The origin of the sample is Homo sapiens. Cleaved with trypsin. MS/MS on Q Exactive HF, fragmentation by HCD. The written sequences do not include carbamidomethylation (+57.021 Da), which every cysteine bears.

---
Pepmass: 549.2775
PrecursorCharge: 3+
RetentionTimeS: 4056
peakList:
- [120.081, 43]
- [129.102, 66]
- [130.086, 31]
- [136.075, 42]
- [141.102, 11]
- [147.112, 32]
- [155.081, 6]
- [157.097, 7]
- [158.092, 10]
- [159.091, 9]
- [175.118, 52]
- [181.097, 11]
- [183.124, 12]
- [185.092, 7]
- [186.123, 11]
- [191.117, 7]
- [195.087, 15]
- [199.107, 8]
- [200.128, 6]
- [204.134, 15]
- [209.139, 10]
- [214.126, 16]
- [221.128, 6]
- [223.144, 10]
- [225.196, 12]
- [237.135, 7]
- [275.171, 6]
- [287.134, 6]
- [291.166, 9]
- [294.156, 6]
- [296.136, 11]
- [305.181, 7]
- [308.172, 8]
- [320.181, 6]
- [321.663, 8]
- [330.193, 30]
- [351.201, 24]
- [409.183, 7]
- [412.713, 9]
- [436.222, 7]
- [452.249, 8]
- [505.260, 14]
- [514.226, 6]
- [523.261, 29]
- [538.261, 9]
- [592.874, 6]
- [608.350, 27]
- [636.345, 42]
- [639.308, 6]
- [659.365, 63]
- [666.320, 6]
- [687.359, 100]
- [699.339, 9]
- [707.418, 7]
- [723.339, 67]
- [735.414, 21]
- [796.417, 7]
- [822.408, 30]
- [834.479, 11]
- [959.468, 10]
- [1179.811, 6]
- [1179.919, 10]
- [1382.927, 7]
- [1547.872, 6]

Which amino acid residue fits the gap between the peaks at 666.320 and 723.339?
The spacing comes out at 57.019. That corresponds to glycine (G), residue mass 57.021.

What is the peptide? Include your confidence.
[Delta:H(2)C(2)]-RFPPYHVGQTFDR [85%] / another sequence or form [15%]

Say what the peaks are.
Imm-F = 120.081; Imm-Y = 136.075; y1-NH3 = 158.092; y1 = 175.118; b1 = 183.124; b3 2+ = 214.126; int(GQT) = 287.134; int(HVG) = 294.156; b2 = 330.193; b6 2+ = 412.713; y4 = 538.261; a5 = 659.365; y5 = 666.320; b5 = 687.359; y6 = 723.339; y7 = 822.408; y8 = 959.468

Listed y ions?
y1, y4, y5, y6, y7 and y8.

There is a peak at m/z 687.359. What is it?
That's b5 at m/z 687.359, in other words the first 5 residues (RFPPY), charge 1+.

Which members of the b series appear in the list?
b1, b2, b3, b5 and b6.